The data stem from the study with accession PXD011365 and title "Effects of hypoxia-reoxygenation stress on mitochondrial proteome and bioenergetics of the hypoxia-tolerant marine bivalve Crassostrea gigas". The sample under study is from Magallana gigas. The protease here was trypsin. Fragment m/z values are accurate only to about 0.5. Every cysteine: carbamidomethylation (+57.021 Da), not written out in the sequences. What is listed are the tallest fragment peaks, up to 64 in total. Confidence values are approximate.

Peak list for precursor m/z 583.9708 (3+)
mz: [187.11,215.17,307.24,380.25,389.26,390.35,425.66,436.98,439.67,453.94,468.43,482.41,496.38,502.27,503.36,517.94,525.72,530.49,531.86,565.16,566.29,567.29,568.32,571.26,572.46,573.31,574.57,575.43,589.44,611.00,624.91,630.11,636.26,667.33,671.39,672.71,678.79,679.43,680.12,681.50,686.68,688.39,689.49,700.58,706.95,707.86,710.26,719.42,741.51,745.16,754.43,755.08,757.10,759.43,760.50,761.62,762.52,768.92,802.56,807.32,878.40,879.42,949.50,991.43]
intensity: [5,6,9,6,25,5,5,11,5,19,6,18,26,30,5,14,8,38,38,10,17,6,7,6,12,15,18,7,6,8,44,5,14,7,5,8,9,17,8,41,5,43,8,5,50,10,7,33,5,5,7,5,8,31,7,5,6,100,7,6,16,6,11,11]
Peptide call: FFEHFVAIADAINQK - 0.99
Modified residues: none
Molecular formula: C83H120N20O22
Monoisotopic mass: 1748.8886 Da
Bonds covered: 7 of 14
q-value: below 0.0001
Neutral mass: 1748.891 Da
Stretches of unproven order: F1-V6, N13-K15
Assignments: 380.25 = y7^2+, 389.26 = y3, 390.35 = y3 iso1, 436.98 = y8^2+, 439.67 = b7^2+, 496.38 = b8^2+, 502.27 = y4, 503.36 = y4 iso1, 531.86 = b9^2+, 573.31 = y5, 589.44 = b10^2+, 624.91 = b11^2+, 671.39 = y6-NH3, 681.50 = b12^2+, 688.39 = y6, 689.49 = y6 iso1, 719.42 = y13-H2O^2+, 759.43 = y7, 760.50 = y7 iso1, 807.32 = b6, 878.40 = b7, 879.42 = b7 iso1, 991.43 = b8